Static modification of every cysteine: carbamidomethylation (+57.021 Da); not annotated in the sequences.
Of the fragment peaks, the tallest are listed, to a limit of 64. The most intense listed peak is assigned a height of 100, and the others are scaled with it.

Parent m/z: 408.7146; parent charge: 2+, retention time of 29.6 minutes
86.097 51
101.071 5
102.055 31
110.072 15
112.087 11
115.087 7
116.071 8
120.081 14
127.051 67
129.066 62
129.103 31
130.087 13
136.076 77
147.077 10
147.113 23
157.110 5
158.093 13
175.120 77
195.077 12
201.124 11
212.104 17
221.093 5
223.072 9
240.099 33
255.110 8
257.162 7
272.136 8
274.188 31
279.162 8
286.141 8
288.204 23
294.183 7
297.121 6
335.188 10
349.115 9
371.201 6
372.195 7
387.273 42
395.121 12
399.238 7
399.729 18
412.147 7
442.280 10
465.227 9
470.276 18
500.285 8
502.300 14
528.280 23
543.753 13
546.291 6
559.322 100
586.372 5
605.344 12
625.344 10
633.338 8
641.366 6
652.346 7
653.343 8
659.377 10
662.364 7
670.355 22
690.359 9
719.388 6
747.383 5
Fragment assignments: 175.120 (y(1) +R); 274.188 (y(2) +V); 387.273 (y(3) +L); 502.300 (y(4) +D); 559.322 (y(5) +G); 157.110 (y(1)-H2O); 158.093 (y(1)-NH3); 257.162 (y(2)-NH3); 670.355 (y(6)-NH3); 335.188 (y(6)-H2O 2+); 240.099 (b(2)-H2O); 297.121 (b(3)-H2O); 412.147 (b(4)-H2O); 102.055 (a(1)); 286.141 (GDL internal); 86.097 (Imm-L/I); 101.071 (Imm-Q); 112.087 (Imm-R-NH3)
Assignment: EQGDLVR
Confidence: 0.99
Modifications: none
Molecular formula: C33H57N11O13
Calculated monoisotopic mass: 815.4137 Da
Precursor error: +1.1 ppm
Explained intensity: 41%
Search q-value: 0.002
Measured neutral mass: 815.415 Da
Stretches of unproven order: E1-Q2

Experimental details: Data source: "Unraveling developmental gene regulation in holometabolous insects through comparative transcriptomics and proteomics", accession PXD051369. Sample source (organism): Bombyx mori. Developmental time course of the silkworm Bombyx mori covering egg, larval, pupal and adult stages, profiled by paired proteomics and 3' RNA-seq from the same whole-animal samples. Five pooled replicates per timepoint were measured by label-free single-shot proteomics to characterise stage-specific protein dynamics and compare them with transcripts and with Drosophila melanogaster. Sample details: material: whole animal; time: pupa, day 3 post-pupation; stage: pupa. Proteins were cut into peptides with trypsin. MS/MS on Orbitrap Exploris 480, fragmentation by HCD.